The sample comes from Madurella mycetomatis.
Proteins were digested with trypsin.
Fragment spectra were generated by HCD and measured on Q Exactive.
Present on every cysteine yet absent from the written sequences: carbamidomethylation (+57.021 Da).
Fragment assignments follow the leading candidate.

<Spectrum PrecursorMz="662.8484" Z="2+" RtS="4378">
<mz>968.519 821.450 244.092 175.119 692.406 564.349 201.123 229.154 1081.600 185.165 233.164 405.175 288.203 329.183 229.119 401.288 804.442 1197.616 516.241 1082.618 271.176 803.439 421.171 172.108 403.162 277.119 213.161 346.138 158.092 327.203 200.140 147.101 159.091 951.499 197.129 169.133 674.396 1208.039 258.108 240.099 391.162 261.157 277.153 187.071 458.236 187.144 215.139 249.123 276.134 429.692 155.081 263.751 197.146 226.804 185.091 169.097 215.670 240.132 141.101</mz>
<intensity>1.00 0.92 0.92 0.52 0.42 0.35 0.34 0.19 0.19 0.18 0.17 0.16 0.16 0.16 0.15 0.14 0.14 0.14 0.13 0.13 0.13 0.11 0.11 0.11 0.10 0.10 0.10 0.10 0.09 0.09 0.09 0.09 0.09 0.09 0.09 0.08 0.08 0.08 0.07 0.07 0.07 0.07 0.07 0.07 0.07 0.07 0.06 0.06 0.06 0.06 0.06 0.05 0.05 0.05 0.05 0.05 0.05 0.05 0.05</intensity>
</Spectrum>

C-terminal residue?
It is arginine (R).

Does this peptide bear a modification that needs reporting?
Negative.

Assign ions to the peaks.
158.092 = y(1)-NH3, 175.119 = y(1), 187.071 = internal AD, 201.123 = internal DL-CO, 229.119 = internal DL, 233.164 = internal LF-CO, 240.099 = internal EQ-H2O, 244.092 = b(3), 249.123 = internal FE-CO, 258.108 = internal EQ, 261.157 = internal LF, 271.176 = y(2)-NH3, 277.119 = internal FE, 277.153 = internal YL, 288.203 = y(2), 401.288 = y(3), 403.162 = internal EQY-H2O, 405.175 = internal FEQ, 421.171 = internal EQY, 564.349 = y(4), 692.406 = y(5), 803.439 = y(6)-H2O, 821.450 = y(6), 951.499 = y(7)-NH3, 968.519 = y(7), 1081.600 = y(8)

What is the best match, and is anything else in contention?
GADLFEQYLLR, 99%

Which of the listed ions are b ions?
b3.

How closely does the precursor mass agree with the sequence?
The calculated value is m/z 662.8484, and the resulting error is 0.0 ppm.

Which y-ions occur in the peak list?
y1, y2, y3, y4, y5, y6, y7 and y8.